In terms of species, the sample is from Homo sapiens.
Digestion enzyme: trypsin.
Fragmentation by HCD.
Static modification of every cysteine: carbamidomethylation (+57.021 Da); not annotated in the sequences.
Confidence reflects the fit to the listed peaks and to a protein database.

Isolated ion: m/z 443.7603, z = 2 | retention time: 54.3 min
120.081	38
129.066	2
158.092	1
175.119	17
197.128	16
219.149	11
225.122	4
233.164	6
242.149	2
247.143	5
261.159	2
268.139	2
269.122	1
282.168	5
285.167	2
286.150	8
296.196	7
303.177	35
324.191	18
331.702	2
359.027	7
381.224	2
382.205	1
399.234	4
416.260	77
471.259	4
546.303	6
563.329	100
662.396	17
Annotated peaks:
mz,ion
175.119,y1 +R
303.177,y2 +Q
416.260,y3 +L
563.329,y4 +F
282.168,y4^2+
662.396,y5 +V
331.702,y5^2+
225.122,b2 +[Gln->pyro-Glu]-QI
324.191,b3 +V
471.259,b4 +F
158.092,y1-17
285.167,y2-18
286.150,y2-17
399.234,y3-17
546.303,y4-17
197.128,a2
296.196,a3
219.149,VF-28 internal
233.164,FL-28 internal
242.149,LQ internal
247.143,VF internal
261.159,FL internal
120.081,F immonium
Best match: [Gln->pyro-Glu]-QIVFLQR 0.99
Formula: C42H67N11O10; Calculated mass: 885.5072 Da; Mass error: -1.3 ppm; Explained intensity: 96%; Backbone bonds with an ion: 5 of 6; Precursor neutral mass: 885.506 Da; Order not fixed by the main ion series: Q1-I2